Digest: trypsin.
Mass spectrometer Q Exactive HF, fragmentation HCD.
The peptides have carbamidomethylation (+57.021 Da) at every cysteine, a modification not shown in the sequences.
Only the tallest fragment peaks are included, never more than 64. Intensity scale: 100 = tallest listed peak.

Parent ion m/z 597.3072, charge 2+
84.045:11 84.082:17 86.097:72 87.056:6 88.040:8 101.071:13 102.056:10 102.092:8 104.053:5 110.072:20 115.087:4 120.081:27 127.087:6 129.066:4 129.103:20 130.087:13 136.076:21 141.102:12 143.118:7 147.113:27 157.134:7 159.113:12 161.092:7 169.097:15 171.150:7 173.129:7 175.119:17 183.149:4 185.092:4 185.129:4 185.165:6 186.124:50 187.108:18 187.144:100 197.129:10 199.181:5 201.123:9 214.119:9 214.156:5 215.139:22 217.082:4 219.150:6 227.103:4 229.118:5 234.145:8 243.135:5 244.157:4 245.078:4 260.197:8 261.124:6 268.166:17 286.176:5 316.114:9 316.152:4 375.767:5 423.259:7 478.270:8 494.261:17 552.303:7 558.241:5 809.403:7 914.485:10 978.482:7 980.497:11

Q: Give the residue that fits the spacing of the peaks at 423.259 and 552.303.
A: Between the peaks lies a gap of 129.044, matching glutamate (E), for which the residue mass is 129.043.

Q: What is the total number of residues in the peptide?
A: 10 residues.

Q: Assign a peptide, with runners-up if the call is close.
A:
1. NVDEAIEYLK (confident, 99%)

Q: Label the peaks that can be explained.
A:
imm. E-H2O 84.05
imm. K-NH3 84.08
imm. L/I 86.10
a1+ 87.06
imm. D 88.04
imm. E 102.06
y1-H2O+ 129.10
y1-NH3+ 130.09
imm. Y 136.08
y1+ 147.11
a2+ 186.12
b2+ 214.12
y2+ 260.20
int. DEA 316.11
y3+ 423.26
y4+ 552.30
y8+ 980.50

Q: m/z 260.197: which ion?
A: m/z 260.197 is assigned as y2+, that is, the last 2 residues (LK), charge 1+.

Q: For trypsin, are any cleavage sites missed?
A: No site was missed.

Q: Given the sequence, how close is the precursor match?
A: The error is +1.9 ppm relative to the theoretical m/z of 597.3061.

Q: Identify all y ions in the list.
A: y1, y2, y3, y4 and y8.